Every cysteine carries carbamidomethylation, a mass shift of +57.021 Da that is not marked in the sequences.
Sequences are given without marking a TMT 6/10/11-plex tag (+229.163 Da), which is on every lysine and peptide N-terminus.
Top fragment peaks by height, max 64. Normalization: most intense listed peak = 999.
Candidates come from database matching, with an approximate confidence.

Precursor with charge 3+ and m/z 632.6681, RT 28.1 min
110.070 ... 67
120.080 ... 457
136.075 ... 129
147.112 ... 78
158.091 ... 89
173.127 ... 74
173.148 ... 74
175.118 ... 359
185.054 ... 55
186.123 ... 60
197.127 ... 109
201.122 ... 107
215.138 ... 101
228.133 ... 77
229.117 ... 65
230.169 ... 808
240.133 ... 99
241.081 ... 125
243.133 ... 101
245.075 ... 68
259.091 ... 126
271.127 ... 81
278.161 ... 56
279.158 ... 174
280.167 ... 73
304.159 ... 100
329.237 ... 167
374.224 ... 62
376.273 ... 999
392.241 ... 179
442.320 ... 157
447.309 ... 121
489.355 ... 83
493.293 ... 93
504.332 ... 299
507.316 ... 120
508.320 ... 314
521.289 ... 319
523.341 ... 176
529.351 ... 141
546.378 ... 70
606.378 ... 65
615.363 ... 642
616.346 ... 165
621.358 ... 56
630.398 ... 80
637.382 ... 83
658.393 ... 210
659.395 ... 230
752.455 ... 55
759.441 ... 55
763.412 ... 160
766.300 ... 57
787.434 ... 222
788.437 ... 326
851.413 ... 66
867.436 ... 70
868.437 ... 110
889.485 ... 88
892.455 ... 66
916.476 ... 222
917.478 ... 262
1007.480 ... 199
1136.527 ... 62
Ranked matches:
- VLSEEEIDDNFK | 0.99
Elemental formula: C78[13C]8H136N16[15N]2O29
Calculated mass: 1894.9930 Da
Mass error: -5.5 ppm
Fragment ions:
* 376.273 = y(1)
* 523.341 = y(2)
* 637.382 = y(3)
* 867.436 = y(5)
* 329.237 = b(1)
* 442.320 = b(2)
* 529.351 = b(3)
* 658.393 = b(4)
* 787.434 = b(5)
* 916.476 = b(6)
* 630.398 = a(4)
* 759.441 = a(5)
* 120.080 = imm. F
* 230.169 = intact tag

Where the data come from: The digesting enzyme was trypsin. Fragmentation by HCD.